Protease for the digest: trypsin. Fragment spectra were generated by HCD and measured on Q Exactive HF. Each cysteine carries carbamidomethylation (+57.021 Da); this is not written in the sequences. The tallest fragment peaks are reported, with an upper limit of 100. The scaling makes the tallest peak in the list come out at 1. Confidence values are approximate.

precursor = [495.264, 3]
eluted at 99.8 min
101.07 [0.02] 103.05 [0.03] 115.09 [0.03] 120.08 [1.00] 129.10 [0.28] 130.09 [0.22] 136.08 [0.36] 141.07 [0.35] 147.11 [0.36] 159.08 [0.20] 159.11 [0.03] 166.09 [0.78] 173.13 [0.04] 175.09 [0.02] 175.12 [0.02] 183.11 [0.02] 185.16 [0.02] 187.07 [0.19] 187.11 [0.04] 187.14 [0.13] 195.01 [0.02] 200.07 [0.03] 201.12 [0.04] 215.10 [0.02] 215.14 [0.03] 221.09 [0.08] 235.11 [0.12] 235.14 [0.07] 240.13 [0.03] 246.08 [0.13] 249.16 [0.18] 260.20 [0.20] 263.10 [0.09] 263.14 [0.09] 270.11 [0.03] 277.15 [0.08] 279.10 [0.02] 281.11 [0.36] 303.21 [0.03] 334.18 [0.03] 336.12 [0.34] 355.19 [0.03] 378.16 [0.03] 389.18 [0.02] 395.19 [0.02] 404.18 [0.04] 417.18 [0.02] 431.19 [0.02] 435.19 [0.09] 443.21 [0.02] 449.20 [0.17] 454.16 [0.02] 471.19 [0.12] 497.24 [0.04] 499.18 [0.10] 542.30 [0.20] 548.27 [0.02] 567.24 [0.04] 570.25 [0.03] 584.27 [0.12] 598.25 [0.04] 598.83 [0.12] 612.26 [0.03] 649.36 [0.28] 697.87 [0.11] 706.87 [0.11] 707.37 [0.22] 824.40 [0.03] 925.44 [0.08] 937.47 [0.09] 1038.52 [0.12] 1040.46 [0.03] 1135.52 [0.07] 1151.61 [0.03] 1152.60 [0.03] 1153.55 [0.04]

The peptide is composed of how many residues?
Number of residues: 12.

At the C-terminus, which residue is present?
The residue is lysine (K).

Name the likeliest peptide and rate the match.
{"ADTLYRDEFLLK": "99%"}

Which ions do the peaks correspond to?
  147.11 y1
  260.20 y2
  187.14 y3++
  542.30 y8++
  598.83 y9++
  649.36 y10++
  706.87 y11++
  187.07 b2
  129.10 y1-H2O
  130.09 y1-NH3
  697.87 y11-H2O++
  270.11 b3-H2O
  159.08 a2
  215.14 int. TL
  249.16 int. LY-CO
  277.15 int. LY
  120.08 F immonium
  136.08 Y immonium

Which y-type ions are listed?
y1, y2, y3, y8, y9, y10 and y11.

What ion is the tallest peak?
It is F immonium at m/z 120.08: the immonium ion of phenylalanine.

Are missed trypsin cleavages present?
Uncut after R6; total 1.

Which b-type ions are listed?
b2.